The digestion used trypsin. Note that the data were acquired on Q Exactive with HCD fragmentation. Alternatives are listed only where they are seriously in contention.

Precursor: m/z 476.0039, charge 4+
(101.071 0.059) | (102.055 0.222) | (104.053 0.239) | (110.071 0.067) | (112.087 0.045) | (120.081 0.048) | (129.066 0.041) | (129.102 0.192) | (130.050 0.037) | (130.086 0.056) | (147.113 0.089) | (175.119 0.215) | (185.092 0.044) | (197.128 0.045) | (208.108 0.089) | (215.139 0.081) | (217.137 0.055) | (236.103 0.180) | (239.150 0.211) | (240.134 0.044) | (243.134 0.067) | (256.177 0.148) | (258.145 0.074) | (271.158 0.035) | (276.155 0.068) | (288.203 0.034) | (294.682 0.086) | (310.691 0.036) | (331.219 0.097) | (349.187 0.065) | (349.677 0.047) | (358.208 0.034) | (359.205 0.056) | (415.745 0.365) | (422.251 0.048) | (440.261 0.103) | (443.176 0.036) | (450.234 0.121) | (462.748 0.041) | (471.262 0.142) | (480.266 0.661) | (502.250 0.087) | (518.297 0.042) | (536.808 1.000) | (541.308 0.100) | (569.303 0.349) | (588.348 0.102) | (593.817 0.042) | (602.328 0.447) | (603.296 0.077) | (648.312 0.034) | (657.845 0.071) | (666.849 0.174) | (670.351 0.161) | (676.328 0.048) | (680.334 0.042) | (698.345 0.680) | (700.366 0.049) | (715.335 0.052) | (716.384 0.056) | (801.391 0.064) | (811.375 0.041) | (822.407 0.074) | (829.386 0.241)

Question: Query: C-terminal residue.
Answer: Arginine, symbol R.

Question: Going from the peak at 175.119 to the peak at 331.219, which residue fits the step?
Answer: The spacing of 156.100 matches arginine (R), whose residue mass is 156.101.

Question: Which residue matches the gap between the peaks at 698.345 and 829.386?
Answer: Observed 131.041, residue mass 131.040, matched to methionine (M).

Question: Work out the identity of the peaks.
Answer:
175.12	y1
331.22	y2
294.68	y4²⁺
359.21	y5²⁺
415.75	y6²⁺
480.27	y7²⁺
536.81	y8²⁺
358.21	y8³⁺
602.33	y9²⁺
666.85	y10²⁺
256.18	b2
440.26	b4
569.30	b5
698.35	b6
349.68	b6²⁺
829.39	b7
700.37	y5-NH3
471.26	y7-H2O²⁺
593.82	y9-NH3²⁺
657.85	y10-H2O²⁺
239.15	b2-NH3
120.08	b2-NH3²⁺
422.25	b4-H2O
680.33	b6-H2O
811.38	b7-H2O
648.31	b11-H2O²⁺
541.31	a5
670.35	a6
801.39	a7
185.09	int(PS)
215.14	int(LE-CO)
240.13	int(EK-H2O)
243.13	int(LE)
258.15	int(EK)
443.18	int(PSEE)
102.06	E immonium
104.05	M immonium
112.09	R-NH3 immonium

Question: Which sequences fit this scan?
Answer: VRPSEEMLELEKERR
Match confidence: almost certain, 99%

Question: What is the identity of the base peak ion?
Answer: The ion observed at m/z 536.808 is y8²⁺. It represents the last 8 residues (LELEKERR), charge 2+.